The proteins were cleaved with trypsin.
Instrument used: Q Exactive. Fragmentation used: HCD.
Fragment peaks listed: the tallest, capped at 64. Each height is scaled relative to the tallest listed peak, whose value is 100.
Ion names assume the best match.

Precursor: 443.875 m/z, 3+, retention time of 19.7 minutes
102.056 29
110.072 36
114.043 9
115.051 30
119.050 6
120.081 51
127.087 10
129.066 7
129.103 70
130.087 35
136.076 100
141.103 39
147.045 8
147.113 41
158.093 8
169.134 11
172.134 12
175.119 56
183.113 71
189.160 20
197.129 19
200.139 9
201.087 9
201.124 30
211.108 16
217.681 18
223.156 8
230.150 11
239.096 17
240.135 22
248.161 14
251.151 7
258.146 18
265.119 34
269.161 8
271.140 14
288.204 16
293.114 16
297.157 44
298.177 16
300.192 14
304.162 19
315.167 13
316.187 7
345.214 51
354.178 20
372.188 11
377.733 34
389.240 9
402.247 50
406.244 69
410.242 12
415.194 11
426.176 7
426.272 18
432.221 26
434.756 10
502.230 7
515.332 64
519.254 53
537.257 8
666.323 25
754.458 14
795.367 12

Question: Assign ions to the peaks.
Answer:
* 175.119 = y1 +R
* 304.162 = y2 +E
* 432.221 = y3 +Q
* 519.254 = y4 +S
* 666.323 = y5 +F
* 795.367 = y6 +E
* 293.114 = b2 +YE
* 158.093 = y1-NH3
* 415.194 = y3-NH3
* 502.230 = y4-NH3
* 265.119 = a2
* 102.056 = imm. E
* 120.081 = imm. F
* 136.076 = imm. Y

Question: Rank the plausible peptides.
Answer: YEK[+114.0429]EFSQER
Confidence: very high

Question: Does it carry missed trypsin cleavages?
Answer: No site was missed.

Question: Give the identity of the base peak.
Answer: What appears at m/z 136.076 is imm. Y, namely the immonium ion of tyrosine.

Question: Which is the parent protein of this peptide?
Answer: Palmitoyltransferase ZDHHC20 (ZDHHC20, Q5W0Z9), residues 94 to 102.